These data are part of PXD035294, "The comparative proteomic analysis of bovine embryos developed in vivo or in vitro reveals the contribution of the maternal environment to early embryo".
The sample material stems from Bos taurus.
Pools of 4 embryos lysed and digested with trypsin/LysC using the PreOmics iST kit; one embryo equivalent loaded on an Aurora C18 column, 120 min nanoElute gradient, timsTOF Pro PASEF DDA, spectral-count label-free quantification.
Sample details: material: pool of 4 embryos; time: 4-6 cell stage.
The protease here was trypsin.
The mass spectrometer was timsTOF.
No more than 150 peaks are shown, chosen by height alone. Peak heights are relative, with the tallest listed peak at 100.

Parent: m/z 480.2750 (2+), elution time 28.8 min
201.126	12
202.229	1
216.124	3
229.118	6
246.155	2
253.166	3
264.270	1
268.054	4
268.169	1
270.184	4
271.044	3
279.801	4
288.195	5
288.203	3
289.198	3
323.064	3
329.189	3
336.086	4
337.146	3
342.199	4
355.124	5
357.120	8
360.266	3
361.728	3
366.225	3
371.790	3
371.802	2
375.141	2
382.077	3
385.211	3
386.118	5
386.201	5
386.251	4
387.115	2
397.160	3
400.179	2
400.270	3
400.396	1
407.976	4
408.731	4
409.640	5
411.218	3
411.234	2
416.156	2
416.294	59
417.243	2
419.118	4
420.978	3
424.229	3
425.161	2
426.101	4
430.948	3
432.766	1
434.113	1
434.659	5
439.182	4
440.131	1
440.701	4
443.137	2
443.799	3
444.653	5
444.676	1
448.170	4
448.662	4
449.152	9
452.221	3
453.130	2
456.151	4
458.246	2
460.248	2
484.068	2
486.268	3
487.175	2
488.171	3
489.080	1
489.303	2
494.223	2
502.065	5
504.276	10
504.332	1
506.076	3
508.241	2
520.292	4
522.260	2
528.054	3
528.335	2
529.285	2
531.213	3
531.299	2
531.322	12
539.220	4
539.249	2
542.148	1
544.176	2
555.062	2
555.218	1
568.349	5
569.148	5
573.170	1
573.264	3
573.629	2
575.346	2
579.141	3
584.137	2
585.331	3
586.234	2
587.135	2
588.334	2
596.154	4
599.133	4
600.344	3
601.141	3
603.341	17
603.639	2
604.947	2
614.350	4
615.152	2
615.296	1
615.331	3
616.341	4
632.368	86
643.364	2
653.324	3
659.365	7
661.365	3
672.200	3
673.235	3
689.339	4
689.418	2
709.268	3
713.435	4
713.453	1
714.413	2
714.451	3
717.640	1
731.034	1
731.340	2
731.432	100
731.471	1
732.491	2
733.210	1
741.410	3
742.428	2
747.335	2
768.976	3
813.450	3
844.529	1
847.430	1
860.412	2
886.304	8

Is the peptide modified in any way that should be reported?
No, nothing to report.

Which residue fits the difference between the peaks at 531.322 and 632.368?
Gap of 101.046 observed, consistent with residue mass 101.048 for threonine (T).

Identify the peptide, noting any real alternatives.
#1 DLVTDLRK [98%]

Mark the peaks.
y3 416.294 | y4 531.322 | y5 632.368 | y6 731.432 | y6²⁺ 366.225 | y7 844.529 | b2 229.118 | b7 813.450 | y5-H2O 614.350 | y5-NH3 615.331 | y6-H2O 713.435 | y6-NH3 714.413 | b4-H2O 411.218 | a2 201.126 | int. TDLR 486.268

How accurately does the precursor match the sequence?
Taking 480.2796 as the calculated m/z, the error equals -9.7 ppm.